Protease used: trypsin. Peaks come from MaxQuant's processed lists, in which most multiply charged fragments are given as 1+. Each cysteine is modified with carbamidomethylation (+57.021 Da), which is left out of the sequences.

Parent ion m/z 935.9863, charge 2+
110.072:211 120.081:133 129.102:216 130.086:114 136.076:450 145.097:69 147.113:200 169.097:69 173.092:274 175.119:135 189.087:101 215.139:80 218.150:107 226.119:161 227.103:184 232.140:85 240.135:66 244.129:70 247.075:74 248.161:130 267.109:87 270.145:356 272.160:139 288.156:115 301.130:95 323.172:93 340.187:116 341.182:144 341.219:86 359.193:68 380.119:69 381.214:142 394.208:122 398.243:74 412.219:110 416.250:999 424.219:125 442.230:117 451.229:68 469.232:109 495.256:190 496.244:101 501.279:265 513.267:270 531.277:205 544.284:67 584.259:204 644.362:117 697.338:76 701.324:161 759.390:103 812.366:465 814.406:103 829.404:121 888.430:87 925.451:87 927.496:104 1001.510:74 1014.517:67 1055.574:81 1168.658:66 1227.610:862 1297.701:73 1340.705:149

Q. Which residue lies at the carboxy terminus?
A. K = lysine.

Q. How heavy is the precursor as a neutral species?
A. 1869.958 Da, the result of (m/z minus 1.00728) times 2.

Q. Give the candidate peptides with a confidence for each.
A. TSVATALPEIEDLDPATK
Assignment confidence: secure
Other possibilities: none found

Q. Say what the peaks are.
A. [(129.102, "y1-H2O"), (130.086, "y1-NH3"), (145.097, "internal-AT-CO"), (147.113, "y1"), (169.097, "internal-PA"), (173.092, "internal-AT"), (189.087, "b2"), (226.119, "internal-ATA-H2O"), (227.103, "internal-PE"), (244.129, "internal-ATA"), (248.161, "y2"), (270.145, "b3-H2O"), (272.160, "internal-VAT"), (288.156, "b3"), (340.187, "internal-LPE"), (341.182, "b4-H2O"), (359.193, "b4"), (398.243, "y4-H2O"), (416.250, "y4"), (442.230, "b5-H2O"), (469.232, "internal-PEIE"), (513.267, "b6-H2O"), (531.277, "b6"), (584.259, "internal-PEIED"), (644.362, "b7"), (697.338, "internal-PEIEDL"), (759.390, "y7"), (888.430, "y8"), (1001.510, "y9"), (1227.610, "b12"), (1340.705, "b13")]

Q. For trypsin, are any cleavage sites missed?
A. No missed cleavages.

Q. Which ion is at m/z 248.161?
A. Ion: y2. m/z: 248.161. Corresponds to the last 2 residues (TK), charge 1+.